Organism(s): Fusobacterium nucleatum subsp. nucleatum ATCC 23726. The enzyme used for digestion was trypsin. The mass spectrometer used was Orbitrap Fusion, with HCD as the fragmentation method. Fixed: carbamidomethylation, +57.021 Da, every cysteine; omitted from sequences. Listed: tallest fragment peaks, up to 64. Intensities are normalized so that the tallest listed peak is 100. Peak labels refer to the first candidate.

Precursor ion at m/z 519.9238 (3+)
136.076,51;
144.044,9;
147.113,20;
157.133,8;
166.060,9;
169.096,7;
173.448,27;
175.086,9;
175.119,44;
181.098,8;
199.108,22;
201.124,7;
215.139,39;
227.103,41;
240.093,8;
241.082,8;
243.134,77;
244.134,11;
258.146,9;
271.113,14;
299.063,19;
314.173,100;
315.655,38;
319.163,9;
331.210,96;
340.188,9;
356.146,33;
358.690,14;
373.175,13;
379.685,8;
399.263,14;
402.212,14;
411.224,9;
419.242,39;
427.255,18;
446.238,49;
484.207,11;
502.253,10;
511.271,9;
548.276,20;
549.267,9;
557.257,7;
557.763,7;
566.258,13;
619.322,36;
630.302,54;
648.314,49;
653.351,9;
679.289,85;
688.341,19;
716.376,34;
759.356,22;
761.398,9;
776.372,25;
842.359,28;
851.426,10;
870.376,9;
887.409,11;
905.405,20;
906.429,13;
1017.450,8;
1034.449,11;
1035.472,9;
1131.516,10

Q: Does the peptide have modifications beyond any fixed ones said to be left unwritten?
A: Yes. Present: oxidation on W9.

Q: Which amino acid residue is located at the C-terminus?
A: Residue: arginine (R).

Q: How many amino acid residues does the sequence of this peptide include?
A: Number of residues: 13.

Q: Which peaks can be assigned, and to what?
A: y1 +R = 175.12, y3 +GV = 331.21, y4 +D = 446.24, y5 +W[+15.9949] = 648.31, y6 +Q = 776.37, y7 +E = 905.41, y8 +E = 1034.45, y9 +P = 1131.52, y9++ = 566.26, b2 +LE = 243.13, b3 +A = 314.17, b4 +L = 427.26, b6 +PE = 653.35, y5-H2O = 630.30, y5-H2O++ = 315.66, y6-NH3 = 759.36, y6-H2O++ = 379.69, y7-H2O = 887.41, y9-H2O++ = 557.26, a2 = 215.14, a4 = 399.26, internal PE-CO = 199.11, internal PE = 227.10, internal LPE = 340.19, internal PEE = 356.15, internal EALP = 411.22, internal PEEQ = 484.21, y9-H2O++ isotope = 557.76

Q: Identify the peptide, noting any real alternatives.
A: LEALPEEQW[+15.9949]DGVR (confidence 90%)

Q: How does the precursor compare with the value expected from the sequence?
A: Theoretical m/z 519.9230; mass error +1.6 ppm.